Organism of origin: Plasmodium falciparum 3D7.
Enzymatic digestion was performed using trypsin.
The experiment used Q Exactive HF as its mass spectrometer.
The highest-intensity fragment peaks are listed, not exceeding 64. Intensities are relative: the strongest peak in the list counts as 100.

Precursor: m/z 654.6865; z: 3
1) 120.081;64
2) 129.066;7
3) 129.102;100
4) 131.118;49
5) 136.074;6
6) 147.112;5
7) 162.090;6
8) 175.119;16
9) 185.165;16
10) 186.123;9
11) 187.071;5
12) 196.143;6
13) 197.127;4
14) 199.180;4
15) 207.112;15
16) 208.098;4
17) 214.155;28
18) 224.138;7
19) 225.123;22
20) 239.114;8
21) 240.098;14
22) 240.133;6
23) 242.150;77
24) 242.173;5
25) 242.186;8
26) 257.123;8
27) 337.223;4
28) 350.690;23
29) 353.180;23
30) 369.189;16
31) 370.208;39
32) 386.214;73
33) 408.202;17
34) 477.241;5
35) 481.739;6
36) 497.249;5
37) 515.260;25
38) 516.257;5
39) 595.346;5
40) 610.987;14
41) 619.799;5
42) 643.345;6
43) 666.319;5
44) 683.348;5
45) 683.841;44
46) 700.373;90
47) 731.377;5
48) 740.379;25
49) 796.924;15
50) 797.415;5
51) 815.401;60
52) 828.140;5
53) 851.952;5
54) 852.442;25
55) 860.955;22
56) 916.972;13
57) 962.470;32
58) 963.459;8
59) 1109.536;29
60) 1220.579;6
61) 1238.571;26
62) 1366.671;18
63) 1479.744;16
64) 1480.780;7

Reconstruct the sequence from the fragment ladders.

Charge 3+ and m/z 654.6865 put the neutral mass of the precursor at 1961.038 Da.

From a start of water plus a proton (19.018), the y ions read from the C-terminal end:
y1 175.119: +156.101 = R
y3 386.214: +211.095 = a gap, perhaps N + P
y4 515.260: +129.046 = E
y5 643.345: +128.085 = K
y6 700.373: +57.028 = G
y7 815.401: +115.028 = a gap consistent with D
y8 962.470: +147.069 = F
y9 1109.536: +147.066 = F
y10 1238.571: +129.035 = E
y11 1366.671: +128.100 = K
y12 1479.744: +113.073 = L/I
From the end of the y ladder to the whole peptide (MH+): 482.30 = a gap of unknown composition

b series, reading in from the N-terminus, initial value a proton (1.007):
b2 242.150: +241.143 = a gap, perhaps L/I + Q
b3 370.208: +128.058 = Q

b 370.208 plus y 1479.744 differs from the neutral mass plus two protons by 113.10 = L/I

That gives (241.143 Da)QLLKEFF(115.028 Da)GKE(211.095 Da)R; these steps do not settle the rest. I and L are not distinguished.

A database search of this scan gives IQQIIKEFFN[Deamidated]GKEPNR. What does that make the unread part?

IQ accounts for the 241.143 gap (calc. 241.143).
N[Deamidated] accounts for the 115.028 gap (calc. 115.027).
PN accounts for the 211.095 gap (calc. 211.096).
The whole peptide comes to 1961.037 Da, against 1961.038 measured.

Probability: 0.99
Matched peaks: y1+ (175.119), y3+ (386.214), y4+ (515.260), y5+ (643.345), y6+ (700.373), y6++ (350.690), y7+ (815.401), y7++ (408.202), y8+ (962.470), y8++ (481.739), y9+ (1109.536), y10+ (1238.571), y10++ (619.799), y11+ (1366.671), y11++ (683.841), y12+ (1479.744), y12++ (740.379), y13++ (796.924), y14++ (860.955), b2+ (242.150), b3+ (370.208), y3-NH3+ (369.189), y4-H2O+ (497.249), y6-NH3+ (683.348), y10-H2O+ (1220.579), y12-H2O++ (731.377), y14-H2O++ (851.952), y14-NH3++ (852.442), b2-H2O+ (224.138), b2-NH3+ (225.123), b3-NH3+ (353.180), a2+ (214.155), internal GK (186.123), internal IK (242.186), internal QQ (257.123), imm. F (120.081)